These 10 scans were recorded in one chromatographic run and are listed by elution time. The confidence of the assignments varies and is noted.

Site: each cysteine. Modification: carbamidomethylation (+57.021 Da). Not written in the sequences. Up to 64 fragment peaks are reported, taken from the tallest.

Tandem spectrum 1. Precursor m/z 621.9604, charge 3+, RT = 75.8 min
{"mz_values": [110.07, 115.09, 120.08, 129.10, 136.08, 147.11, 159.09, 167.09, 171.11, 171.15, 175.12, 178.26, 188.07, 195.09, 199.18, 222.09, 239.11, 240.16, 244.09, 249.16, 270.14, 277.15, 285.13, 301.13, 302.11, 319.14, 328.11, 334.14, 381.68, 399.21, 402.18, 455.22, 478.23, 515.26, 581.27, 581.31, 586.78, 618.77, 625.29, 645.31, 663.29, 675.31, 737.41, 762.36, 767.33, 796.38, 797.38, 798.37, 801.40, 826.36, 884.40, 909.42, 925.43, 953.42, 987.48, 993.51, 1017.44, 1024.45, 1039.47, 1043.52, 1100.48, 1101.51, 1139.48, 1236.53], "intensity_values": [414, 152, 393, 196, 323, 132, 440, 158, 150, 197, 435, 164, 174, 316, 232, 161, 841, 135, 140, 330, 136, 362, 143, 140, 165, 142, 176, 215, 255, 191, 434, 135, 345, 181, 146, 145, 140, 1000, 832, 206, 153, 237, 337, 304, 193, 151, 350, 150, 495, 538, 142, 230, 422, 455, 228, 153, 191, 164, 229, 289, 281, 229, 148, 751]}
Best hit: THYLLPDDFHFSTDR
Reliability: very high
Mass error: +0.3 ppm; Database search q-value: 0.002; Source protein: Condensin complex subunit 2 (BRN1, P38170)
Peak assignments: 110.07: imm(H); 120.08: imm(F); 136.08: imm(Y); 175.12: y1; 239.11: b2; 249.16: internal YL-CO; 277.15: internal YL; 285.13: internal FH; 301.13: internal HY; 328.11: internal PDD; 381.68: y6++; 402.18: b3; 455.22: y7++; 478.23: y4; 515.26: b4; 618.77: y10++; 625.29: y5; 675.31: y11++; 762.36: y6; 909.42: y7; 1024.45: y8; 1139.48: y9; 1236.53: y10

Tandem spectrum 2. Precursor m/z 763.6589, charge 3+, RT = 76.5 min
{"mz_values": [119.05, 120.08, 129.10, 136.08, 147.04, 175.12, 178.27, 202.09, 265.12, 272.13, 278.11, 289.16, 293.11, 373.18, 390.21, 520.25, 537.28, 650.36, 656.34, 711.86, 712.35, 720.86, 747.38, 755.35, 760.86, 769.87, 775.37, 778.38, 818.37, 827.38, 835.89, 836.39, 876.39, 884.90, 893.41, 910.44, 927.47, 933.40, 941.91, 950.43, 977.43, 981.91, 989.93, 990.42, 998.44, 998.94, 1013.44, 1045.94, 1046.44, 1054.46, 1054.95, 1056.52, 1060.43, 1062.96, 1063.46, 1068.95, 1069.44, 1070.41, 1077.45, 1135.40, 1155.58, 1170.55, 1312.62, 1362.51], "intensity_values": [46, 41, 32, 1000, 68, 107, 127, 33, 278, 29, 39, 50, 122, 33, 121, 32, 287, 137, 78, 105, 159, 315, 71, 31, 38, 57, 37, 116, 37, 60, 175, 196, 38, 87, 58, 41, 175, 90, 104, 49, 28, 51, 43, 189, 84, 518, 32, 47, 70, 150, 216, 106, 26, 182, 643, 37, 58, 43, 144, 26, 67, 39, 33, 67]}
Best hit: YENN[Ammonia-loss]DDDERVEYNLFTNR
Reliability: low
Could also be: YEN[Ammonia-loss]NDDDERVEYNLFTNR - very low
The fragments leave the site open.
Peak assignments, assuming the first: 120.08: imm(F); 136.08: imm(Y); 175.12: y1; 265.12: a2; 272.13: y2-NH3; 278.11: internal YN; 289.16: y2; 293.11: b2; 373.18: y3-NH3; 390.21: y3; 520.25: y4-NH3; 537.28: y4; 650.36: y5; 656.34: y10++; 711.86: y11-H2O++; 712.35: y11-NH3++; 720.86: y11++; 747.38: y6-NH3; 769.87: y12-NH3++; 778.38: y12++; 827.38: y13-NH3++; 835.89: y13++; 836.39: y13++ isotope; 884.90: y14-NH3++; 893.41: y14++; 910.44: y7-NH3; 927.47: y7; 933.40: y15-NH3++; 941.91: y15++; 989.93: y16-H2O++; 990.42: y16-NH3++; 998.94: y16++; 1054.46: y17-H2O++; 1054.95: y17-NH3++; 1056.52: y8; 1063.46: y17++; 1155.58: y9; 1362.51: b11

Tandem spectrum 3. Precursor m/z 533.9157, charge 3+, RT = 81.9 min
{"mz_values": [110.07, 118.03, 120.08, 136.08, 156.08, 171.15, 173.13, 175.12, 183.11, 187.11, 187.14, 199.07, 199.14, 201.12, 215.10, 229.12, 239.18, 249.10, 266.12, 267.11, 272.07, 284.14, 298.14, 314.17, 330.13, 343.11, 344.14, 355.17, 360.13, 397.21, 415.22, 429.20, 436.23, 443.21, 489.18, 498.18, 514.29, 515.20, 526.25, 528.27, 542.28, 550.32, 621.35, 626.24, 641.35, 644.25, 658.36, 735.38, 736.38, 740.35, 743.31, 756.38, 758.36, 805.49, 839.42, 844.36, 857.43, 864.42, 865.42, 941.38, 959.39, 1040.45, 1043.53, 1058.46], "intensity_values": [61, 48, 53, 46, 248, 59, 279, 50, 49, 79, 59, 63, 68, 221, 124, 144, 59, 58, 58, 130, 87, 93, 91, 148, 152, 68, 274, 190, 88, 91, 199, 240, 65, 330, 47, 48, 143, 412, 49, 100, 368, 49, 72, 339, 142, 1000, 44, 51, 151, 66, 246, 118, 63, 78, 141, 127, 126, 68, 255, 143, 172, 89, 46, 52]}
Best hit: LDDVVVDTVECAQH
Reliability: very high
Mass error: +0.4 ppm; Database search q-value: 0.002; Source protein: Structural maintenance of chromosomes protein 4 (SMC4, Q12267)
Peak assignments: 110.07: imm(H); 156.08: y1; 171.15: internal VV-CO; 187.11: internal DV-CO; 199.14: internal VV; 201.12: a2; 215.10: internal DV; 229.12: b2; 266.12: y2-H2O; 267.11: y2-NH3; 284.14: y2; 314.17: internal DVV; 330.13: internal DDV; 344.14: b3; 355.17: y3; 360.13: internal CAQ; 415.22: a4; 429.20: internal DDVV; 443.21: b4; 489.18: internal ECAQ; 498.18: y4-NH3; 514.29: a5; 515.20: y4; 542.28: b5; 626.24: y5-H2O; 641.35: b6; 644.25: y5; 743.31: y6; 756.38: b7; 839.42: b8-H2O; 844.36: y7; 857.43: b8; 941.38: y8-H2O; 959.39: y8; 1040.45: y9-H2O; 1058.46: y9

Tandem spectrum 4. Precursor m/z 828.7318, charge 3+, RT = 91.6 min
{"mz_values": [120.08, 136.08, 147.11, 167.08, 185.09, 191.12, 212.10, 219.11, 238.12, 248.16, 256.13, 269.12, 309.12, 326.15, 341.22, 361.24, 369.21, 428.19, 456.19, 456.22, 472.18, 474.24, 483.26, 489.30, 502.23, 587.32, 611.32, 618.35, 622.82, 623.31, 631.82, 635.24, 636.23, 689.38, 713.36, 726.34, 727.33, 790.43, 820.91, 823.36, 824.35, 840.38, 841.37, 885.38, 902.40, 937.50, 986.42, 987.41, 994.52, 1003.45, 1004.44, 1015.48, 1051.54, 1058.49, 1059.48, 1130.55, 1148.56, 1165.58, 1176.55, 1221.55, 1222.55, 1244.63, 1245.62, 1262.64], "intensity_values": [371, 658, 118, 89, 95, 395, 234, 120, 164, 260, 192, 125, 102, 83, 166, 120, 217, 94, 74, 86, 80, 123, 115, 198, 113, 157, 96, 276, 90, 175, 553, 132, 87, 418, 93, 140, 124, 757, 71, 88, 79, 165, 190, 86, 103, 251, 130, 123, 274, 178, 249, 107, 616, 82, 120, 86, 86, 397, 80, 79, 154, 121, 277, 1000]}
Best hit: AFPSAINQDNYPNGGFTAEQITK isolated at M+1
Reliability: high
Source protein: Glutamyl endopeptidase (sspA, P0C1U8)
Peak assignments: 120.08: imm(F); 136.08: imm(Y); 147.11: y1; 167.08: internal PS-H2O; 185.09: internal PS; 191.12: a2; 212.10: internal PN; 219.11: b2; 238.12: internal PSA-H2O; 248.16: y2; 256.13: internal PSA; 269.12: internal PNG; 326.15: internal PNGG; 361.24: y3; 369.21: internal PSAI; 456.22: b5-H2O; 472.18: internal NQDN; 474.24: b5; 483.26: internal PSAIN; 489.30: y4; 587.32: b6; 611.32: internal PSAINQ; 618.35: y5; 622.82: y12-H2O++; 623.31: y12-NH3++; 631.82: y12++; 689.38: y6; 713.36: y13++; 790.43: y7; 937.50: y8; 994.52: y9; 1051.54: y10; 1058.49: b10; 1148.56: y11-NH3; 1165.58: y11; 1221.55: b11; 1222.55: b11 isotope; 1244.63: y12-H2O; 1245.62: y12-NH3; 1262.64: y12

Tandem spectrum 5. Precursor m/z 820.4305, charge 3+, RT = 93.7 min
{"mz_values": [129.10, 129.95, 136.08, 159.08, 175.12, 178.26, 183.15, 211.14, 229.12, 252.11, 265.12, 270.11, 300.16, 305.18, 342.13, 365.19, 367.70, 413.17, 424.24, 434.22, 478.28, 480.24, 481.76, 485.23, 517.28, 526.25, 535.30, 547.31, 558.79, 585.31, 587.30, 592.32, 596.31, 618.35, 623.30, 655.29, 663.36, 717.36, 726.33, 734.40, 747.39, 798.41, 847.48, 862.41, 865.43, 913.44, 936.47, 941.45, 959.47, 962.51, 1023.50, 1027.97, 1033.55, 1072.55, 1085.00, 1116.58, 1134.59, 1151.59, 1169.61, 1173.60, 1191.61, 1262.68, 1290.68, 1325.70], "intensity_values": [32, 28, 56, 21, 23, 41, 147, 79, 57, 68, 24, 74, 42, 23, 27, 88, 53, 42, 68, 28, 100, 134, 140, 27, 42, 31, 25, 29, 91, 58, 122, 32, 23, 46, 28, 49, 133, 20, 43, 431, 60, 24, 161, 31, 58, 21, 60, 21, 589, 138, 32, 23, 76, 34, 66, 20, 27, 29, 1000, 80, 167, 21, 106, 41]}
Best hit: NHLIGGAAIDATGVPLPDEALEASK
Reliability: very high
Mass error: -0.3 ppm; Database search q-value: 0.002; Source protein: 3-isopropylmalate dehydrogenase (LEU2, P04173)
Peak assignments: 129.10: y1-H2O; 159.08: internal TG; 183.15: internal PL-CO; 211.14: internal PL; 229.12: internal ID; 252.11: b2; 300.16: internal AID; 305.18: y3; 342.13: internal PDE; 365.19: b3; 367.70: b8++; 413.17: internal PDEA; 424.24: b9++; 434.22: y4; 478.28: b4; 480.24: y9++; 481.76: b10++; 517.28: b11++; 526.25: internal PDEAL; 535.30: b5; 547.31: y5; 558.79: b12-H2O++; 585.31: y11++; 587.30: b13-H2O++; 592.32: b6; 596.31: b13++; 618.35: y6; 623.30: internal PLPDEA; 655.29: internal PDEALE; 663.36: b7; 717.36: b8-NH3; 734.40: b8; 747.39: y7; 847.48: b9; 862.41: y8; 941.45: y9-H2O; 959.47: y9; 962.51: b10; 1033.55: b11; 1072.55: y10; 1116.58: b12-H2O; 1134.59: b12; 1151.59: y11-H2O; 1169.61: y11; 1173.60: b13-H2O; 1191.61: b13; 1262.68: a14; 1290.68: b14; 1325.70: y13

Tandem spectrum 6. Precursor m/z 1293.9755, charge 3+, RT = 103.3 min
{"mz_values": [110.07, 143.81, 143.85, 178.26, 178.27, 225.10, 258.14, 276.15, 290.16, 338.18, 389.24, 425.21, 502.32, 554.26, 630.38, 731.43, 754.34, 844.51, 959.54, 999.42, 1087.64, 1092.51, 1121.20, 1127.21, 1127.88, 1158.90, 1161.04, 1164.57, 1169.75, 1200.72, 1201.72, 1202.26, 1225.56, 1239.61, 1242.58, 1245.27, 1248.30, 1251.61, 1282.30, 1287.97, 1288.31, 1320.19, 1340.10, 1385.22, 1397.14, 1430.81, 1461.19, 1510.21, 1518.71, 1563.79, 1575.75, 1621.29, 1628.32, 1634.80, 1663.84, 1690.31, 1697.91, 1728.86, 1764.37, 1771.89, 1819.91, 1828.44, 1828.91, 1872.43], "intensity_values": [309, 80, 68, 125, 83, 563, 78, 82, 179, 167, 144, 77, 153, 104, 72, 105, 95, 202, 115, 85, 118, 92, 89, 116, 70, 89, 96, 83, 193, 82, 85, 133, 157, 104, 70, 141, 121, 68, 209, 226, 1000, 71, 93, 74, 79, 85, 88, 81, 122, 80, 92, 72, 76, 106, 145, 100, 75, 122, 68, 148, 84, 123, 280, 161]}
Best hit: HSISEAENMLEELRGQQ[Deamidated]TEHETEIKDLTQLLEK
Reliability: low
Could also be: HSISEAENMLEELRGQ[Deamidated]QTEHETEIKDLTQLLEK - low
The fragments leave the site open.
Source protein: Structural maintenance of chromosomes protein 4 (SMC4, Q12267)
Peak assignments, assuming the first: 110.07: imm(H); 225.10: b2; 258.14: y2-H2O; 276.15: y2; 338.18: b3; 389.24: y3; 425.21: b4; 502.32: y4; 554.26: b5; 630.38: y5; 731.43: y6; 754.34: b7; 844.51: y7; 959.54: y8; 999.42: b9; 1087.64: y9; 1092.51: b19++; 1161.04: b20++; 1200.72: y10; 1201.72: y10 isotope; 1225.56: b21++; 1287.97: parent-H2O+++; 1288.31: parent-NH3+++; 1320.19: y22++; 1397.14: b24++; 1430.81: y12; 1461.19: b25++; 1510.21: b26-NH3++; 1518.71: b26++; 1563.79: y26++; 1628.32: y27++; 1663.84: y28++; 1771.89: y30++; 1819.91: y31-NH3++; 1828.44: y31++

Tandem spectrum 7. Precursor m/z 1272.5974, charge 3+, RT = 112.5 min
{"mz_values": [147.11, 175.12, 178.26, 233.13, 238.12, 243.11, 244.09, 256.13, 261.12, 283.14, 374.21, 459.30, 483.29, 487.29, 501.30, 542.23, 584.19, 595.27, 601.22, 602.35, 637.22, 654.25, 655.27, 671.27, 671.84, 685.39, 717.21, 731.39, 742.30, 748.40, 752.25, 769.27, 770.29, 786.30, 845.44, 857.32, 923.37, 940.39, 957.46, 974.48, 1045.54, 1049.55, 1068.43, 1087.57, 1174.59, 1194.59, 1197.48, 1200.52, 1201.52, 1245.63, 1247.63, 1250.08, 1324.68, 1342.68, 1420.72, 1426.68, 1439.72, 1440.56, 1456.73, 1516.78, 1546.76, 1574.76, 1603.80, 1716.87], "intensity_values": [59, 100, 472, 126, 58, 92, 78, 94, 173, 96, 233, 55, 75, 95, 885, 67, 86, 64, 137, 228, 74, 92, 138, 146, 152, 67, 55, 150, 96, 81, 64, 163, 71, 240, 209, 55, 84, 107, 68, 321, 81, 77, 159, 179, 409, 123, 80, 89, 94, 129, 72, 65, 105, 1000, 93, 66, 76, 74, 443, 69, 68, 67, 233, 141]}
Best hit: GQNQNEDPGQENESPTPYLLFNPASLENETPGTVK isolated at M+1
Reliability: very high
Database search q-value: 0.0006; Source protein: Protein ECM30 (ECM30, Q06673)
Peak assignments: 147.11: y1; 233.13: internal PY-CO; 238.12: internal PAS-H2O; 243.11: internal QN; 244.09: internal NE; 256.13: internal PAS; 261.12: internal PY; 283.14: internal PGQ; 374.21: internal PYL; 483.29: y5-H2O; 487.29: internal PYLL; 501.30: y5; 542.23: b5; 602.35: y6; 654.25: b6-NH3; 655.27: internal PGQENE; 671.27: b6; 671.84: y13++; 685.39: internal PTPYLL; 731.39: y7; 748.40: internal PYLLFN; 769.27: b7-NH3; 786.30: b7; 845.44: y8; 974.48: y9; 1045.54: y19++; 1068.43: b10; 1087.57: y10; 1174.59: y11; 1197.48: b11; 1245.63: y12; 1324.68: y13-H2O; 1342.68: y13; 1440.56: b13; 1456.73: y14; 1603.80: y15; 1716.87: y16

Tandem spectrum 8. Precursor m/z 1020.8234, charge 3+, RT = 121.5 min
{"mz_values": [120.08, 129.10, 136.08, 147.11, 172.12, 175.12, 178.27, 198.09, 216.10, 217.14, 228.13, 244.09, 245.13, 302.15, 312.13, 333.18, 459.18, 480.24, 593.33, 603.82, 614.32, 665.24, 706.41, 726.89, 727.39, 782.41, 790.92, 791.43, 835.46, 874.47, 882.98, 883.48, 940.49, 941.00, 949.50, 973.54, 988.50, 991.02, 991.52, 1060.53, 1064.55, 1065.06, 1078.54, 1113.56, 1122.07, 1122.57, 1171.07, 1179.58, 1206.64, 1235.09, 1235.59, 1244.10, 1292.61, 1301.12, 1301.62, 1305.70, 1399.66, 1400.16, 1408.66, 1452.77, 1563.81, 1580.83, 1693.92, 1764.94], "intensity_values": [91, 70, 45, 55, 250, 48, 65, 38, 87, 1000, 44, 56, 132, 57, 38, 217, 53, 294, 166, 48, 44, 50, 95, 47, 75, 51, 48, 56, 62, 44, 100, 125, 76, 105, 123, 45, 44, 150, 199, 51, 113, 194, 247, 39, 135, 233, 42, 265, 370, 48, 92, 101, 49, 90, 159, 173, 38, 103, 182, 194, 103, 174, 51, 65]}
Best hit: MIGGTNEDDFTDAIQFVKENELLFGEK
Reliability: very high
Mass error: +1.6 ppm; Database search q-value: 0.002; Source protein: Condensin complex subunit 1 (YCS4, Q06156)
Peak assignments: 120.08: imm(F); 129.10: y1-H2O; 147.11: y1; 198.09: internal TN-H2O; 216.10: internal TN; 217.14: a2; 228.13: internal IGG; 244.09: internal NE; 245.13: b2; 302.15: b3; 333.18: y3; 480.24: y4; 593.33: y5; 603.82: y10++; 706.41: y6; 726.89: y12++; 727.39: y12++ isotope; 782.41: y13-NH3++; 790.92: y13++; 791.43: y13++ isotope; 835.46: y7; 874.47: y15-NH3++; 882.98: y15++; 883.48: y15++ isotope; 940.49: y16++; 941.00: y16++ isotope; 949.50: y8; 991.02: y17++; 991.52: y17++ isotope; 1060.53: y9-H2O; 1064.55: y18++; 1065.06: y18++ isotope; 1078.54: y9; 1113.56: y19-NH3++; 1122.07: y19++; 1122.57: y19++ isotope; 1171.07: y20-NH3++; 1179.58: y20++; 1206.64: y10; 1235.09: y21-H2O++; 1235.59: y21-NH3++; 1244.10: y21++; 1292.61: y22-NH3++; 1301.12: y22++; 1301.62: y22++ isotope; 1305.70: y11; 1399.66: y25-H2O++; 1400.16: y25-NH3++; 1408.66: y25++; 1452.77: y12; 1563.81: y13-NH3; 1580.83: y13; 1693.92: y14; 1764.94: y15

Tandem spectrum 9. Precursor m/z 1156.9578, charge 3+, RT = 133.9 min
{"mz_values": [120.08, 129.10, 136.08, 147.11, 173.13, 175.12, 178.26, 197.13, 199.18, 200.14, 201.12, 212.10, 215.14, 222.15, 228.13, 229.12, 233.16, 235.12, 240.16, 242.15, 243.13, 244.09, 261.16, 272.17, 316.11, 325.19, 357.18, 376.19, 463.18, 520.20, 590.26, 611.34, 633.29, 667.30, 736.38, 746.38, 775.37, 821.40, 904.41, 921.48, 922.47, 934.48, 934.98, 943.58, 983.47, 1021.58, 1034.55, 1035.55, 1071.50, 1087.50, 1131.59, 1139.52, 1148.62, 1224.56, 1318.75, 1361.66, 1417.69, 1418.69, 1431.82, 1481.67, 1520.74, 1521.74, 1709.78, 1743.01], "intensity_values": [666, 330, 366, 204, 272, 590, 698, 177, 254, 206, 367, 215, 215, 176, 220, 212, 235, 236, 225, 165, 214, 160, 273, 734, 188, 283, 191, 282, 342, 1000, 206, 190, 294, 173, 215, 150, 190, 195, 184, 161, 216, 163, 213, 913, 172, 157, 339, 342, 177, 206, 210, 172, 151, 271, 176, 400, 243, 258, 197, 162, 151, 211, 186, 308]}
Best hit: FLDISNNPAIFPHCVPTLIDFLPVFVNLVR isolated at M+1
Reliability: low
Peak assignments: 120.08: imm(F); 175.12: y1; 233.16: a2; 261.16: b2; 376.19: b3; 943.58: y8; 1318.75: y11; 1743.01: y15

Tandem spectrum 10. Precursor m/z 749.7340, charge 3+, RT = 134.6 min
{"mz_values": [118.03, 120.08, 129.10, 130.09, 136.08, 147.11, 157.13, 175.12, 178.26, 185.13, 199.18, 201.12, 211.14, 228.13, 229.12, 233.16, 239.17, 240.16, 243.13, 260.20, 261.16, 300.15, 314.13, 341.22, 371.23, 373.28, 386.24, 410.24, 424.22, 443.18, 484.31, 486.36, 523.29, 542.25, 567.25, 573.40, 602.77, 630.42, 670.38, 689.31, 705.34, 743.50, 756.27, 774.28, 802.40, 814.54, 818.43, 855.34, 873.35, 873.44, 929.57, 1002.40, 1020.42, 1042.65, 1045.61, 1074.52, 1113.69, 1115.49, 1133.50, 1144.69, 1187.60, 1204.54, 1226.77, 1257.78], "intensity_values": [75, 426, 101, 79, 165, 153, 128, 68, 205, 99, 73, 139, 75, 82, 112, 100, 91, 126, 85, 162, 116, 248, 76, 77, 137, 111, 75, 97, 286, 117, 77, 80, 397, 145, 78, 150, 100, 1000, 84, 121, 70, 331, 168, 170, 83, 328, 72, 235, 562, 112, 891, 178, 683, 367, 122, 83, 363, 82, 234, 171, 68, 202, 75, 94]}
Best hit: ESDPTDEVFIAIDALGSLIIK isolated at M+1
Reliability: very high
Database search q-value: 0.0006; Source protein: General negative regulator of transcription subunit 1 (CDC39, P25655)
Peak assignments: 120.08: imm(F); 129.10: y1-H2O; 130.09: y1-NH3; 147.11: y1; 157.13: internal IA-CO; 185.13: internal IA; 201.12: internal SL; 229.12: internal EV; 233.16: internal FI-CO; 260.20: y2; 261.16: internal FI; 300.15: internal AID; 314.13: internal DPT; 371.23: internal LGSL; 373.28: y3; 443.18: internal PTDE; 486.36: y4; 542.25: internal PTDEV; 573.40: y5; 630.42: y6; 689.31: internal PTDEVF; 743.50: y7; 756.27: b7-H2O; 774.28: b7; 814.54: y8; 855.34: b8-H2O; 873.35: b8; 929.57: y9; 1002.40: b9-H2O; 1020.42: b9; 1042.65: y10; 1113.69: y11; 1115.49: b10-H2O; 1133.50: b10; 1204.54: b11; 1226.77: y12

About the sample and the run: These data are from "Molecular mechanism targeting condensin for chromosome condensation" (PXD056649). The specimen is from Saccharomyces cerevisiae. Crosslinking mass spectrometry of recombinant budding yeast proteins to map how the shugoshin Sgo1 binds the condensin subunit Ycg1. Full-length Sgo1 with the condensin holo-complex, and an Sgo1 fragment (350-590) with a Ycg1-Brn1 subcomplex, were crosslinked with BS3 or EDC and the crosslinked bands were digested and analysed. Experimental condition: material: recombinant full-length Sgo1 with condensin holo-complex; treatment: BS3 crosslinking; extract: gel band, GluC then trypsin digest. Peptides were generated by digestion with trypsin. Instrument | Orbitrap Fusion Lumos.